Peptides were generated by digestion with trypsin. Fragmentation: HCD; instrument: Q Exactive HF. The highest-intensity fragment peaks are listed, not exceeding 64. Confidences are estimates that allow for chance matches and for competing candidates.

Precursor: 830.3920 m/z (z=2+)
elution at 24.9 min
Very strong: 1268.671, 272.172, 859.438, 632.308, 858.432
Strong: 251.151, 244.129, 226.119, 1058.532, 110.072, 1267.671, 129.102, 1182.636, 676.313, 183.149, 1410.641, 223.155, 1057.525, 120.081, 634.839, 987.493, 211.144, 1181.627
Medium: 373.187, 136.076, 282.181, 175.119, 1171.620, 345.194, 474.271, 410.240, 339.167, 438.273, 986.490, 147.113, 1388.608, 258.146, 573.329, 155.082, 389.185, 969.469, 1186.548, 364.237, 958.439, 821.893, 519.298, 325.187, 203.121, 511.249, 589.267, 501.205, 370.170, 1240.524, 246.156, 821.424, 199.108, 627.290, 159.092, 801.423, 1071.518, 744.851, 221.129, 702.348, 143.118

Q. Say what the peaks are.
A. 159.092 is Imm-W, 175.119 is y1, 203.121 is a2, 272.172 is y2, 370.170 is y3-NH3, 589.267 is b5, 702.348 is b6, 801.423 is b7, 821.893 is parent-NH3++, 858.432 is b8, 958.439 is y8, 1071.518 is y9, 1186.548 is y10, 1388.608 is b12

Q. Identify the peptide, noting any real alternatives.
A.
* MVDKDLVGNWDDPR (confidence 99%)